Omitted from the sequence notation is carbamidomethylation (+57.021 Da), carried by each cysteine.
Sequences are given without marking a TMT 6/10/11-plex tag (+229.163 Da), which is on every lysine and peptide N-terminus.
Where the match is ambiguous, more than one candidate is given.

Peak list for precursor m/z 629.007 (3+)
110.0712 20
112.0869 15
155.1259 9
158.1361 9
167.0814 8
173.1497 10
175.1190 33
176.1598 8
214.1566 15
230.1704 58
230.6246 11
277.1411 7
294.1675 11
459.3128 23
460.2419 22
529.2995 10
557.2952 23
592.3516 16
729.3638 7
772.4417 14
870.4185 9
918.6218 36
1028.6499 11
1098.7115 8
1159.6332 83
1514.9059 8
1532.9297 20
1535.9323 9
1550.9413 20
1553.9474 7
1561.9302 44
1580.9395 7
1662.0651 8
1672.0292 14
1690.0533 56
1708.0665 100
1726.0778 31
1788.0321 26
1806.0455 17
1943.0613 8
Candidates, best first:
* HRS[Phospho]PT[Phospho]PKSK	very likely, 90%
Molecular formula: C68[13C]12H138N19[15N]3O25P2; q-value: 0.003; Measured neutral mass: 1883.999 Da; Order taken from the database: H1-T5, P6-K9
Matched peaks: 110.0712 imm. H; 112.0869 imm. R-NH3; 230.1704 intact tag; 459.3128 y4^2; 592.3516 b3-H3PO4; 870.4185 b5-H3PO4

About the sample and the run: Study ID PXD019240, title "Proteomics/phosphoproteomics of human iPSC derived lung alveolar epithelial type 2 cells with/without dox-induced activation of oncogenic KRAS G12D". This one is from Homo sapiens. The sample: strain: iPSC line with NKX2-1 GFP and SFTPC tdTomato reporters; material: iPSC-derived alveolar epithelial type 2 cells; genotype: doxycycline-inducible KRAS G12D in AAVS1; extract: phosphopeptide enrichment; tmt mix: doxycycline vs vehicle. Enzymatic digestion was performed using trypsin. Instrument of acquisition: Q Exactive HF-X. Charge deconvolution was applied to those fragments whose charge was readable.